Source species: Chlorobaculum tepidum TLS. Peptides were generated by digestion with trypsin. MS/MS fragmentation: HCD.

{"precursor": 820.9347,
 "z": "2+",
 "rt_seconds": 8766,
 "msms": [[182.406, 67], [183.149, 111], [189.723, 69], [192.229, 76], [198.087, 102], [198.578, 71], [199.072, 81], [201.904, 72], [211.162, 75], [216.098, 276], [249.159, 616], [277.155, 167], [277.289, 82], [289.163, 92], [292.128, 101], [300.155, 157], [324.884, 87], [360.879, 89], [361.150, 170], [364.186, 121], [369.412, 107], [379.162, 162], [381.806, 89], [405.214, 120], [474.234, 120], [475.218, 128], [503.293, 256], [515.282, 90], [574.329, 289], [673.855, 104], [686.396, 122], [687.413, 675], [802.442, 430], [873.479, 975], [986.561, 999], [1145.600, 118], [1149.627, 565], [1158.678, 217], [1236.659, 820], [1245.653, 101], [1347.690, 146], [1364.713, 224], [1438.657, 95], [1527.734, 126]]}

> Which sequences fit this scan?
- LYQSYLADLATLNR	secure, 99%

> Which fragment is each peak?
y2 = 289.163, y4 = 503.293, y5 = 574.329, y6 = 687.413, y7 = 802.442, y8 = 873.479, y9 = 986.561, y10 = 1149.627, y11 = 1236.659, y12 = 1364.713, b2 = 277.155, b3 = 405.214, y12-17 = 1347.690, y12-18(2+) = 673.855, b4-18 = 474.234, b4-17 = 475.218, a2 = 249.159, int QS-18 = 198.087, int QS = 216.098, int YQ = 292.128, int LAD = 300.155, int YQS-18 = 361.150, int SYL = 364.186, int YQS = 379.162

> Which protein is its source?
Carboxyl-terminal protease (prc, Q8KDJ6), residues 580 to 593.

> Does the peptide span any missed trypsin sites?
No missed sites.

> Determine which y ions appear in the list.
y2, y4, y5, y6, y7, y8, y9, y10, y11 and y12.